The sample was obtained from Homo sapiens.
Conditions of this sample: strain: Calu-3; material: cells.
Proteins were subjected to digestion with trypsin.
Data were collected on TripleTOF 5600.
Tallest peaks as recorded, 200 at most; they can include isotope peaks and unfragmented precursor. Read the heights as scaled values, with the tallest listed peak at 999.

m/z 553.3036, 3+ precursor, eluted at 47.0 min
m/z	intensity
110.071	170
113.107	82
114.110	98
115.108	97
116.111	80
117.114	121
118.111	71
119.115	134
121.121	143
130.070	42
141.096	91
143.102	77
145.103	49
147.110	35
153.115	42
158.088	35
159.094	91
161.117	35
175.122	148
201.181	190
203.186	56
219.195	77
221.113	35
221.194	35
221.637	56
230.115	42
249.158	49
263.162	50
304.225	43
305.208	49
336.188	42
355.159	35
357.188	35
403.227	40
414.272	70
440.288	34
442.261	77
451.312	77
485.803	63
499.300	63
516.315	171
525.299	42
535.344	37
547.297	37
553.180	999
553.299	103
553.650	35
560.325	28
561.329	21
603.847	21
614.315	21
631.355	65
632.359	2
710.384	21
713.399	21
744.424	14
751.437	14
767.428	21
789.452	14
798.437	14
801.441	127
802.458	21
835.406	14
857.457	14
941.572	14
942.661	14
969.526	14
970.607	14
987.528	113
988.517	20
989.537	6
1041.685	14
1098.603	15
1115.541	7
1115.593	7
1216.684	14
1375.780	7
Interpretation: (+304.21)-HTQWGLDLLDR, probability 0.99
Elemental formula: C67[13C]7H116N21[15N]O21 | Calculated monoisotopic mass: 1656.8891 Da | Precursor error: -0.1 ppm | Explained intensity: 44% | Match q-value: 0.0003 | Protein match: Cdc42-interacting protein 4 (TRIP10, Q15642) | Protein positions: 17-27 | Taxon: Homo sapiens | Precursor neutral mass: 1656.889 Da | Order not shown by the fragments: L6-D7, L9-D10
Fragment assignments:
imm(H): 110.07
reporter ion: 113.11
reporter ion: 114.11
reporter ion: 115.11
reporter ion: 116.11
reporter ion: 117.11
reporter ion: 118.11
reporter ion: 119.12
reporter ion: 121.12
imm(W): 159.09
y1: 175.12
b1^2: 221.64
int. TQ: 230.12
b2-H2O^2: 263.16
b3^2: 336.19
y3: 403.23
a1: 414.27
y4: 516.32
b2-H2O: 525.30
precursor-H2O^3: 547.30
precursor^3: 553.30
y5-NH3: 614.32
y6: 744.42
y7: 801.44
b4: 857.46
y8-H2O: 969.53
y8: 987.53
y9: 1115.59